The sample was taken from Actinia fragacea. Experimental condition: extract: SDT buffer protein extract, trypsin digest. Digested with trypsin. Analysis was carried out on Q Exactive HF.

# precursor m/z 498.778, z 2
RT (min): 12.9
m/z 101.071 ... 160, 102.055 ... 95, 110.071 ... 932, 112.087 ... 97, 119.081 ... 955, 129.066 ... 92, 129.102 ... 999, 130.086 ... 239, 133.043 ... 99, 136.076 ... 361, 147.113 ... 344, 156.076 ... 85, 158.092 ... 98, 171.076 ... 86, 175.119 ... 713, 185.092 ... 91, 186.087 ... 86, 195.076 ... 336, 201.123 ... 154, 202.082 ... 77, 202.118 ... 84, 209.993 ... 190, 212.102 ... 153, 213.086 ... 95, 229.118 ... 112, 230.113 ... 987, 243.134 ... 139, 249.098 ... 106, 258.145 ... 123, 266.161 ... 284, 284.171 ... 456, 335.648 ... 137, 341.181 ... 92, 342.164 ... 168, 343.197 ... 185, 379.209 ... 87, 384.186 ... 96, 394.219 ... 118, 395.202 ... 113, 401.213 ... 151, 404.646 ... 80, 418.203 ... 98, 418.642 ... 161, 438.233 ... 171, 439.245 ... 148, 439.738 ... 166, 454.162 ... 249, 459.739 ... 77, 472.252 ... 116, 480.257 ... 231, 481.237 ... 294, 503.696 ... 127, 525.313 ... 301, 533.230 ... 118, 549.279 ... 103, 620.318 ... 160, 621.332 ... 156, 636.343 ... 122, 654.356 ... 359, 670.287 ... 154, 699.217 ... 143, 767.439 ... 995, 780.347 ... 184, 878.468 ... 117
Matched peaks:
147.11: y1+ +K
284.17: y2+ +H
525.31: y4+ +LQ
654.36: y5+ +E
767.44: y6+ +L
230.11: b2+ +TQ
343.20: b3+ +L
129.10: y1-H2O+
130.09: y1-NH3+
266.16: y2-H2O+
394.22: y3-H2O+
395.20: y3-NH3+
636.34: y5-H2O+
878.47: y7-NH3+
439.25: y7-H2O++
439.74: y7-NH3++
212.10: b2-H2O+
213.09: b2-NH3+
202.12: a2+
379.21: internal-LQH
101.07: imm. Q
102.06: imm. E
110.07: imm. H
Peptide call: TQLELQHK
Estimated confidence: 99%
Modifications: none; Elemental formula: C43H73N13O14; Protein match: Alpha-N-acetylglucosaminidase (LOC116304741, A0A6P8IT62); Residues: 216-223; Neutral mass: 995.541 Da